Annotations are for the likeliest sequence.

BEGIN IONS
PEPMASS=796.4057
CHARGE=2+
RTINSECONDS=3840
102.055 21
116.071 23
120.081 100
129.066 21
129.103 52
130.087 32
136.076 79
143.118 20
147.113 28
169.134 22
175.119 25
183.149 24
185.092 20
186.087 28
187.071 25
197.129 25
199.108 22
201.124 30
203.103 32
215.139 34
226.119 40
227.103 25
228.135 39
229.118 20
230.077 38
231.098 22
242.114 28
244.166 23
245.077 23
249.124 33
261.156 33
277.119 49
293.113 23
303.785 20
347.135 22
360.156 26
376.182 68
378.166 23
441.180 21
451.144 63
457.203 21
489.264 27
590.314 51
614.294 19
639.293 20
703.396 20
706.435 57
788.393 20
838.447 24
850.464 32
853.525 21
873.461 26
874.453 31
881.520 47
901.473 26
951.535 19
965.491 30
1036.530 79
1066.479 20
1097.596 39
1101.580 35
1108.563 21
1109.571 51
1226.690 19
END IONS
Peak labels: 147.113: y_1 | 261.156: y_3 | 376.182: y_4 | 489.264: y_5 | 590.314: y_6 | 703.396: y_7 | 850.464: y_8 | 965.491: y_9 | 1036.530: y_10 | 228.135: b_2 | 457.203: b_4 | 129.103: y_1-H2O | 130.087: y_1-NH3 | 230.077: int N(deam)GG | 120.081: F immonium
Putative peptide: INDNVADFITLN(deam)GGK
Probability: 99%
PTMs: deamidation on N12
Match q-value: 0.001
Observed mass: 1590.797 Da

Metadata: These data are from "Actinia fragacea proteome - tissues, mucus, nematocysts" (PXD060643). Organism: Actinia fragacea. The sample: extract: SDT buffer protein extract, trypsin digest. The digesting enzyme was trypsin. MS2 spectra: HCD, acquired on Q Exactive HF.